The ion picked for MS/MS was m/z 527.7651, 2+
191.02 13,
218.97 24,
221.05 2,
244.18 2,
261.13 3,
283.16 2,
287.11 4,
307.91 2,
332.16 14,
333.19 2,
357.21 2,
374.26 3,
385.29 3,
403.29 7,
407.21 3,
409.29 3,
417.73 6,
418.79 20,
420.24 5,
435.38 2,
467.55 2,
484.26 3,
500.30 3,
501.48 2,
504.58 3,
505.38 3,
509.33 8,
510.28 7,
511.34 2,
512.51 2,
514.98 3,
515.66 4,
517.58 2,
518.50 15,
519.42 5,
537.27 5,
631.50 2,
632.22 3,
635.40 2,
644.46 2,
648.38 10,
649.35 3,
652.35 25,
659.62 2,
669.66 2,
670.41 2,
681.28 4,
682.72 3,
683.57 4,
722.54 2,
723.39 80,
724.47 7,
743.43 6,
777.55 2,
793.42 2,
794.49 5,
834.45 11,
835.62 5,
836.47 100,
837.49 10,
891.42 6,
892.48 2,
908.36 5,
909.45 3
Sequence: SMIADYLNK [0.99]
Error: -0.8 ppm | Bond coverage: 7 of 8 | Observed mass: 1053.516 Da | Residues the ladder does not order: S1-M2
Annotated peaks:
191.02 13 [a2],
218.97 24 [b2],
221.05 2 [?],
244.18 2 [y2-NH3],
261.13 3 [y2],
283.16 2 [?],
287.11 4 [?],
307.91 2 [?],
332.16 14 [b3],
333.19 2 [?],
357.21 2 [?],
374.26 3 [y3],
385.29 3 [b4-H2O],
403.29 7 [b4],
407.21 3 [?],
409.29 3 [?],
417.73 6 [?],
418.79 20 [y7(2+)],
420.24 5 [?],
435.38 2 [?],
467.55 2 [?],
484.26 3 [?],
500.30 3 [b5-H2O],
501.48 2 [?],
504.58 3 [?],
505.38 3 [?],
509.33 8 [?],
510.28 7 [?],
511.34 2 [?],
512.51 2 [?],
514.98 3 [?],
515.66 4 [?],
517.58 2 [?],
518.50 15 [?],
519.42 5 [?],
537.27 5 [y4],
631.50 2 [?],
632.22 3 [?],
635.40 2 [?],
644.46 2 [?],
648.38 10 [?],
649.35 3 [?],
652.35 25 [y5],
659.62 2 [?],
669.66 2 [?],
670.41 2 [?],
681.28 4 [b6],
682.72 3 [?],
683.57 4 [?],
722.54 2 [?],
723.39 80 [y6],
724.47 7 [y6 iso1],
743.43 6 [?],
777.55 2 [?],
793.42 2 [?],
794.49 5 [b7],
834.45 11 [?],
835.62 5 [?],
836.47 100 [y7],
837.49 10 [y7 iso1],
891.42 6 [b8-NH3],
892.48 2 [b8-NH3 iso1],
908.36 5 [b8],
909.45 3 [b8 iso1]

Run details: The proteins underwent trypsin digestion. The instrument was LTQ Orbitrap Velos, and the fragmentation method was CID. Fragment m/z values are accurate only to about 0.5.